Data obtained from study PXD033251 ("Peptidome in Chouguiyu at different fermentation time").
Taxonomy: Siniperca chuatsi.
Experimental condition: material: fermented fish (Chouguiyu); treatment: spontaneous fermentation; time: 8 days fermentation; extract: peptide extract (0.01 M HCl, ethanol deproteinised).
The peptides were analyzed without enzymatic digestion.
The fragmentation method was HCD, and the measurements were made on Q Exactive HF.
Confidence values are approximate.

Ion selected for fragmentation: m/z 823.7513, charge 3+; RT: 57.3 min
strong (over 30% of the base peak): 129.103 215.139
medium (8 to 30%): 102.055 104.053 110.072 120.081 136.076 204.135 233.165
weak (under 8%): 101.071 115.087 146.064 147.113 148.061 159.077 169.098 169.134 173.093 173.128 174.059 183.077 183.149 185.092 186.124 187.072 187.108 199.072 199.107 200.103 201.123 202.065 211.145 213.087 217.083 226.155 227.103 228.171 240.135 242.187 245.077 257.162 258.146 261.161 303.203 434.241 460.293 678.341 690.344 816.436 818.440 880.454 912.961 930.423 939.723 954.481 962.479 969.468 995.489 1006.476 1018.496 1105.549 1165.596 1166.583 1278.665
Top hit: FLKAGDSDGDGKIGIDEFAVMVKG, 90%
Modified residues: none | Chemical formula: C109H173N27O36S | Bonds covered: 8 of 23 | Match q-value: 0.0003 | Observed mass: 2468.232 Da
Annotated peaks:
102.06  E immonium
104.05  M immonium
120.08  F immonium
186.12  b3-18^2
187.11  y2-17
204.14  y2
233.17  a2
257.16  int. KAG
261.16  b2
303.20  y3
434.24  y4
460.29  b4
880.45  y8
995.49  y9
1018.50  b20^2
1165.60  y11